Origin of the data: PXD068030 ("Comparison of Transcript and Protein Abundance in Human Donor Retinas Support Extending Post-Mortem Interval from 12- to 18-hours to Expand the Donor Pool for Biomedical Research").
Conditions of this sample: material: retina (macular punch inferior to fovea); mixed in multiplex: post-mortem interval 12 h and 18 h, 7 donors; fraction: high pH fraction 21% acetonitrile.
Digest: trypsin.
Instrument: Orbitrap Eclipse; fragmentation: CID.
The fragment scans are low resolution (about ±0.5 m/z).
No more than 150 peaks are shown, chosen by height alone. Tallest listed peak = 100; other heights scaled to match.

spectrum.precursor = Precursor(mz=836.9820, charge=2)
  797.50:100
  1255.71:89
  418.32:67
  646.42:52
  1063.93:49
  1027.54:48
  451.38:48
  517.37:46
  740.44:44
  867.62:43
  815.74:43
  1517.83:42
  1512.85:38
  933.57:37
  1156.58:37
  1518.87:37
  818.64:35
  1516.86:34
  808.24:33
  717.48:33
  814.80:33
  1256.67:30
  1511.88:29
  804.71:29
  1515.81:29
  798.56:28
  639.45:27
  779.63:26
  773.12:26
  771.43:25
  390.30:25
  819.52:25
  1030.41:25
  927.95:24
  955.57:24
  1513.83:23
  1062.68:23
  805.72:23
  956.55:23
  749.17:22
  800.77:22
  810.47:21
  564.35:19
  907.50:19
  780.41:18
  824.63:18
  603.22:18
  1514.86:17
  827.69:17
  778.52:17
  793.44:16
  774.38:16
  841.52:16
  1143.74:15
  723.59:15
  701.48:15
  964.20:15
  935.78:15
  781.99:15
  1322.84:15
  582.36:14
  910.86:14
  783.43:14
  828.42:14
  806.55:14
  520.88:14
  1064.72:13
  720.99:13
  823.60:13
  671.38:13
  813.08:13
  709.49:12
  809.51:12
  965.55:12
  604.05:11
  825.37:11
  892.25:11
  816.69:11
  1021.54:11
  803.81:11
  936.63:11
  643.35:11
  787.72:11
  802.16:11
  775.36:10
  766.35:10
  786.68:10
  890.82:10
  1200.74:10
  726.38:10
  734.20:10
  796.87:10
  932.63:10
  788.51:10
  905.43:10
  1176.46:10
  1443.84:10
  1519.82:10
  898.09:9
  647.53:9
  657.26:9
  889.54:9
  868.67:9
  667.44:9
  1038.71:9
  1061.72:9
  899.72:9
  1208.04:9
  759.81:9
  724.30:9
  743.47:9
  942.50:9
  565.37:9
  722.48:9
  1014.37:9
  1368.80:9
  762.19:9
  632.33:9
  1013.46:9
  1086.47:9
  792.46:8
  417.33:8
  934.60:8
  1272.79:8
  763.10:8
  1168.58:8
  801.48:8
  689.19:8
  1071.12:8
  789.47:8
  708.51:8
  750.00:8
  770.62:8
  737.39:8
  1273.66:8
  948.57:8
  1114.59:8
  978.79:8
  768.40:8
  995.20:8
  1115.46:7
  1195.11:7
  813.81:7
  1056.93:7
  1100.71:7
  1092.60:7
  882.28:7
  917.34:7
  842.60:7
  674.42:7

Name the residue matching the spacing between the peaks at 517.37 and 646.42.
The match is glutamate (E): gap 129.05, residue mass 129.04.

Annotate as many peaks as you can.
1255.71,y12+
418.32,b1+
646.42,b3+
1027.54,y10+
517.37,b2+
740.44,y7+
933.57,b6+
1156.58,y11+
717.48,b4+
1256.67,y12+ isotope
390.30,a1+
956.55,y9+
841.52,y8+
643.35,y6+
1200.74,b9+
647.53,b3+ isotope
934.60,b6+ isotope
842.60,y8+ isotope

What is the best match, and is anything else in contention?
* (tmtpro)-IVEADTPGIQIGR [0.99]

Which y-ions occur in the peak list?
y6, y7, y8, y9, y10, y11 and y12.

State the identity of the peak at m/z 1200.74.
For m/z 1200.74, the assignment is b9+: the first 9 residues (IVEADTPGI), charge 1+.

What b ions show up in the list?
b1, b2, b3, b4, b6 and b9.